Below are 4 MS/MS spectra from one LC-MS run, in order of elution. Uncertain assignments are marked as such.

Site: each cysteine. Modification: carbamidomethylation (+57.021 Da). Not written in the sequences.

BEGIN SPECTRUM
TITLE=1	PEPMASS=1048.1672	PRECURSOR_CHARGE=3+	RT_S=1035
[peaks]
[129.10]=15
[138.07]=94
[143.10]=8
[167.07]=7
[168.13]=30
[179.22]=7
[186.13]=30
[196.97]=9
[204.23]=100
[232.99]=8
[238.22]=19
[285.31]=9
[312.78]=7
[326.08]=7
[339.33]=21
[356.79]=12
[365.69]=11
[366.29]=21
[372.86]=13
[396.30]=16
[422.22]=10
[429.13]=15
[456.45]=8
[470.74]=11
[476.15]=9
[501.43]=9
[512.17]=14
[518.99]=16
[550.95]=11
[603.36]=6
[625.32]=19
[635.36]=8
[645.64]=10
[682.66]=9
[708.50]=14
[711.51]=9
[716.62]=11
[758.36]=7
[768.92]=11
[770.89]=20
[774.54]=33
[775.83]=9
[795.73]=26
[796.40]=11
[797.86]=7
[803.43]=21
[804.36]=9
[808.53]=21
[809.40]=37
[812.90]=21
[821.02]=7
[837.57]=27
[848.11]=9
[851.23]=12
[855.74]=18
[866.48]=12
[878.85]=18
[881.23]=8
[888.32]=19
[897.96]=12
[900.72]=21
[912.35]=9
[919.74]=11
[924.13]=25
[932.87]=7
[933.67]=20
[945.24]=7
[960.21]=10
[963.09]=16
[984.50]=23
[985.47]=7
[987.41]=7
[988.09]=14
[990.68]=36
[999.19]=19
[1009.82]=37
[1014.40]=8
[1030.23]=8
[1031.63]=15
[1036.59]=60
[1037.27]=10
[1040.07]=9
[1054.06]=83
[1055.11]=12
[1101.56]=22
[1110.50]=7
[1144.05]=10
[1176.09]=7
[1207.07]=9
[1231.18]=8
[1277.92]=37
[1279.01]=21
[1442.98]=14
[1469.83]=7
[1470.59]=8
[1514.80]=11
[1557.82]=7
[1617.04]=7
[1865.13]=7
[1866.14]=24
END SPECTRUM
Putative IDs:
#1 DGSPGGKGDRGENGSPGAPGAPGHPGPPGPVGPAGK (confidence 0.90)
Modified residues: none; Observed mass: 3141.480 Da
Fragment annotation:
- y1-H2O, 129.10
- y3++, 138.07
- b4++, 179.22
- y2-H2O, 186.13
- y2, 204.23
- b5-H2O, 396.30
- y5, 429.13
- y7, 625.32
- y8, 682.66
- y19++, 809.40
- y11, 933.67
- b22++, 960.21
- b11, 984.50
- b11 M+1, 985.47
- y35+++, 1009.82
- b28++, 1231.18
- b34++, 1470.59

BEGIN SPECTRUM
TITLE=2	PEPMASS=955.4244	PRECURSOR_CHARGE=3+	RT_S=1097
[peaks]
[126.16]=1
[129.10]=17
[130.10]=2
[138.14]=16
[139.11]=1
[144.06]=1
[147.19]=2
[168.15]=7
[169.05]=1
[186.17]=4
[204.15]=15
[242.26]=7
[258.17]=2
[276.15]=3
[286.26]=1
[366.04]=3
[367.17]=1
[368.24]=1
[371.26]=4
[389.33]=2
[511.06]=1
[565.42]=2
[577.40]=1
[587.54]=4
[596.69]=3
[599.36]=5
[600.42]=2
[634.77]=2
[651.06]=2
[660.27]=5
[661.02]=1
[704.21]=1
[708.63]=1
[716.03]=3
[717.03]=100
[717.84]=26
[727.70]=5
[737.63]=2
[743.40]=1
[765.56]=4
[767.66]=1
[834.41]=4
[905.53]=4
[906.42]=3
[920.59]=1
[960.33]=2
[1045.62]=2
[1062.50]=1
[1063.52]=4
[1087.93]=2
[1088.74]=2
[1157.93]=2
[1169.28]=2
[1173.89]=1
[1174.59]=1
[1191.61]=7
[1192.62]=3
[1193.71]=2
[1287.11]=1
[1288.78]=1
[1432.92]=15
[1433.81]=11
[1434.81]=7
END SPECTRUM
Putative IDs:
#1 DCSQEDNNVEGLAHLM[+15.9949]MGDQGKSKGK (confidence 0.45)
#2 DCSQEDNNVEGLAHLMM[+15.9949]GDQGKSKGK (confidence 0.45)
Same sequence; the site is what is uncertain.
Observed mass: 2863.251 Da
Fragment annotation (best match):
- y1-H2O, 129.10
- y2-H2O, 186.17
- y2, 204.15
- b2, 276.15
- y6-NH3, 587.54
- y13++ or b13++, 717.03
- b10, 1191.61
- b10 M+1, 1192.62
- y13, 1432.92
- y13 M+1, 1433.81

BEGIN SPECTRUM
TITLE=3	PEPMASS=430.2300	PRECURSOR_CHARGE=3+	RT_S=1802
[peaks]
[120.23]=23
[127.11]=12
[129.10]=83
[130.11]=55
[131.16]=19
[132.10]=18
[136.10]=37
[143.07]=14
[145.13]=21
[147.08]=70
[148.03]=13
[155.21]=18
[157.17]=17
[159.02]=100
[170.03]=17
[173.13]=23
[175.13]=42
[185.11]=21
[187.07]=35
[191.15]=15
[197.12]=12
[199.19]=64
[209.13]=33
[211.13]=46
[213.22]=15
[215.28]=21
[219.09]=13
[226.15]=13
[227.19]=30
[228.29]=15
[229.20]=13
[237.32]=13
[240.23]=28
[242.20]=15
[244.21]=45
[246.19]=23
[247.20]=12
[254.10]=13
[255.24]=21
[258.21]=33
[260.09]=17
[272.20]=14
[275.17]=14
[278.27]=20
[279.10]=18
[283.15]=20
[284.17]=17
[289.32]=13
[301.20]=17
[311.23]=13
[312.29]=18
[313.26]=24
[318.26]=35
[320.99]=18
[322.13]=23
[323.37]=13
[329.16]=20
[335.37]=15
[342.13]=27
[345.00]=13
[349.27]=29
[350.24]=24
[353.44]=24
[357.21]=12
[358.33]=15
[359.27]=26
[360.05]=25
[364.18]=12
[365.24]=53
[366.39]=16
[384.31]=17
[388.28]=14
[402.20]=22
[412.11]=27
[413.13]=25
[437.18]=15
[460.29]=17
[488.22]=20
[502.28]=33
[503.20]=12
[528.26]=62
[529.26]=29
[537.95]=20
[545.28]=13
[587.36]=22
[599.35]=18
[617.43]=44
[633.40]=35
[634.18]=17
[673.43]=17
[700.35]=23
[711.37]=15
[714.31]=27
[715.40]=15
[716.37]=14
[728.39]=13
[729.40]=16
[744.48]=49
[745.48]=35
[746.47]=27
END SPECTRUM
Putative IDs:
#1 QETEQLVSNLK (confidence 0.90)
Modified residues: none; Observed mass: 1287.668 Da
Fragment annotation:
- y1-H2O, 129.10
- y1, 147.08
- b2, 258.21
- y2, 260.09
- b3, 359.27
- b6++, 365.24
- b4, 488.22
- y6, 673.43
- b6, 729.40

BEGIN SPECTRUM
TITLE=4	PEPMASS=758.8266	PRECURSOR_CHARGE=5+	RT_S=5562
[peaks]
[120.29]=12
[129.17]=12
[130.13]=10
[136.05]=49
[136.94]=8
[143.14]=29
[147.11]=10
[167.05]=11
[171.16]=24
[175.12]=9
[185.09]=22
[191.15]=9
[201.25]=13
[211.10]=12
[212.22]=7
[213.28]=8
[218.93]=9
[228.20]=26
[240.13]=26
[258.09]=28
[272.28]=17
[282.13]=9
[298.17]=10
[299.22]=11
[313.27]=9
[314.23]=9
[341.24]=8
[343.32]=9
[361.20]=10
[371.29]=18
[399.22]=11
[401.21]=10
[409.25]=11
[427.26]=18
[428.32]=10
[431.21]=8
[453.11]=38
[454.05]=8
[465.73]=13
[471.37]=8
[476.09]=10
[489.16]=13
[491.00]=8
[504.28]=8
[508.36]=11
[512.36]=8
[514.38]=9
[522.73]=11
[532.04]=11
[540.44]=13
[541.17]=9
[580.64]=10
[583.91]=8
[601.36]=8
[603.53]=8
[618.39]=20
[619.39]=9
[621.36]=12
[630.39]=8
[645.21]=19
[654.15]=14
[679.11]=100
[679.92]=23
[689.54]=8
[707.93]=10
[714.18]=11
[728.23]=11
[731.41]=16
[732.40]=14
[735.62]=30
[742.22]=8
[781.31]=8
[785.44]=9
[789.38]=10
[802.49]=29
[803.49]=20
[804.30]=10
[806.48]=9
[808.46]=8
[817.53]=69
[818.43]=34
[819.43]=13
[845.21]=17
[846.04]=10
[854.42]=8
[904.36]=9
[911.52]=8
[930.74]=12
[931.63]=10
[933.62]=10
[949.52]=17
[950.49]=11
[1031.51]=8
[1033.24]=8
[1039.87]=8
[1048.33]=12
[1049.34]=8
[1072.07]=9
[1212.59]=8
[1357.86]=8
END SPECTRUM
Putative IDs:
#1 AVSMPSFSILGSDVRVPSYTLILPSLELPVLHVPR (confidence 0.90)
Modified residues: none; Observed mass: 3789.097 Da
Fragment annotation:
- imm(Y), 136.05
- a2, 143.14
- b2, 171.16
- y1, 175.12
- b3-H2O, 240.13
- b3, 258.09
- y2, 272.28
- y3, 371.29
- y7++, 409.25
- y4, 508.36
- y5-H2O, 603.53
- y5, 621.36
- y11++, 630.39
- y12++, 679.11
- y13++, 735.62
- b8-H2O, 789.38
- y7, 817.53
- y7 M+1, 818.43
- y8, 930.74
- b20++, 1048.33

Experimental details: The sample material stems from Homo sapiens. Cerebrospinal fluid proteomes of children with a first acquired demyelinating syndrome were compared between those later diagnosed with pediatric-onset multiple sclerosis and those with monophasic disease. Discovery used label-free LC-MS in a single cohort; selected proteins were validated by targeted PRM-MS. Sample details: material: cerebrospinal fluid; time: first demyelinating attack. Digestion of the proteins employed trypsin. Spectrometer: Orbitrap Fusion. Expect fragment mass errors of up to 0.5 m/z.